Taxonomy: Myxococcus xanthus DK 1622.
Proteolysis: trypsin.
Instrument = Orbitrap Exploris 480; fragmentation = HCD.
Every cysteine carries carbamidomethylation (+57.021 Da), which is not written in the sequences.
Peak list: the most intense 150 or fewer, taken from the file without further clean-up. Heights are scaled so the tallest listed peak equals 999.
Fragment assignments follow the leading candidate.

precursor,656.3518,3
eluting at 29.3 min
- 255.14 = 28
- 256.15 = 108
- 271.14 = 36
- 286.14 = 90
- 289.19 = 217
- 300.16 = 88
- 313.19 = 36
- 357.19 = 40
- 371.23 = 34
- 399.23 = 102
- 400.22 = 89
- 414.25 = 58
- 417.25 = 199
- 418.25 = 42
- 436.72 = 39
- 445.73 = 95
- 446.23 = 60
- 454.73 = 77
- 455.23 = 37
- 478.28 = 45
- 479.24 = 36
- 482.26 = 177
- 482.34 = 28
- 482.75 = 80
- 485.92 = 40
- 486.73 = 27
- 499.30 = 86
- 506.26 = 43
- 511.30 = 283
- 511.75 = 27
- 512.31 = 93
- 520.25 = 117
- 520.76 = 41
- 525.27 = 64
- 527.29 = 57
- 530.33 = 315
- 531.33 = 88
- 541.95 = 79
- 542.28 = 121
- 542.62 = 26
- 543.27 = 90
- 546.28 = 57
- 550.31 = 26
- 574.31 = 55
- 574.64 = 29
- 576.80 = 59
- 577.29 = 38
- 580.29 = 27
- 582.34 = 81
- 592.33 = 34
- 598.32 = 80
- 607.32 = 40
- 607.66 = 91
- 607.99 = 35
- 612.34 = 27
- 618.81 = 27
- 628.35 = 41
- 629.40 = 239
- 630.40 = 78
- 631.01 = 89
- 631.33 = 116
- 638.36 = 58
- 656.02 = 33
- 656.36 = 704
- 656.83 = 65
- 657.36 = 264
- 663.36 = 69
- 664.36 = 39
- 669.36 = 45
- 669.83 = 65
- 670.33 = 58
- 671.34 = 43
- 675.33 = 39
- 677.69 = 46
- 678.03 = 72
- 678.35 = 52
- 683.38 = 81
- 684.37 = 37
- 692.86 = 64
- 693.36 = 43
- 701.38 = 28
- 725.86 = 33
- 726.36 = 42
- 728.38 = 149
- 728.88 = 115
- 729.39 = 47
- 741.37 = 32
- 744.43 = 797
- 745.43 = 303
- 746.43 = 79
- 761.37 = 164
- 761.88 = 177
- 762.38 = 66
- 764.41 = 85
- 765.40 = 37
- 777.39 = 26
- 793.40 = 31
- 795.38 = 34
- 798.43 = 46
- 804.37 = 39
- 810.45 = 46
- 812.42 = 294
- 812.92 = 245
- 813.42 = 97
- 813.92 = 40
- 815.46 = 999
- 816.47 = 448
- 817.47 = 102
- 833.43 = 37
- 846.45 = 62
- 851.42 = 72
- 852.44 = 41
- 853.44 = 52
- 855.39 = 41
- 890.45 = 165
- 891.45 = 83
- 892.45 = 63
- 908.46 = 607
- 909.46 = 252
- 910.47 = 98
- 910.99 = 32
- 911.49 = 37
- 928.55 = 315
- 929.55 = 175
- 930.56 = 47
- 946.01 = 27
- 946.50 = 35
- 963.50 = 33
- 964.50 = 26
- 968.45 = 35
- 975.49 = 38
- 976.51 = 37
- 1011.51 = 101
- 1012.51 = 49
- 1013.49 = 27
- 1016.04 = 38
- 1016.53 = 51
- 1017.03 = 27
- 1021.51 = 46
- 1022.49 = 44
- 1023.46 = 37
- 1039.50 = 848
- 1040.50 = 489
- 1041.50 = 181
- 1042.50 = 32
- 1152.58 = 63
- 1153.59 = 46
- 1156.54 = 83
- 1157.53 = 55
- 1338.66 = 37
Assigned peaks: 289.19 y3+; 417.25 y4+; 530.33 y5+; 629.40 y6+; 744.43 y7+; 815.46 y8+; 928.55 y9+; 478.28 b5+; 592.33 b6+; 663.36 b7+; 764.41 b8+; 908.46 b10+; 454.73 b10++; 1039.50 b11+; 520.25 b11++; 1152.58 b12+; 576.80 b12++; 1338.66 b14+; 669.83 b14++; 400.22 y4-NH3+; 798.43 y8-NH3+; 399.23 y8-H2O++; 574.31 b6-H2O+; 833.43 b9-H2O+; 890.45 b10-H2O+; 445.73 b10-H2O++; 1011.51 a11+; 271.14 internal QAA; 286.14 internal ADV; 300.16 internal LAD; 313.19 internal IQA; 418.25 y4+ 13C; 446.23 b10-H2O++ 13C; 455.23 b10++ 13C; 520.76 b11++ 13C; 531.33 y5+ 13C; 577.29 b12++ 13C; 630.40 y6+ 13C; 664.36 b7+ 13C; 670.33 b14++ 13C; 745.43 y7+ 13C; 765.40 b8+ 13C; 816.47 y8+ 13C; 817.47 y8+ 13C2; 891.45 b10-H2O+ 13C; 892.45 b10-H2O+ 13C2; 909.46 b10+ 13C; 929.55 y9+ 13C; 930.56 y9+ 13C2; 1012.51 a11+ 13C; 1040.50 b11+ 13C; 1041.50 b11+ 13C2; 1042.50 b11+ 13C3
Plausible peptides:
1. AIGVHNATSGMLADVIQAAK: possible, 50%
2. AIGVHNATSGMIADVIQAAK: possible, 50%
Probably co-isolated: RGQGPETTIVHHAAPAPVAASVGVEYTAPAAPR/5 at m/z 656.55, with 414.25 y4+; 511.30 y5+; 582.34 y6+; 683.38 y7+; 846.45 y8+; 975.49 y9+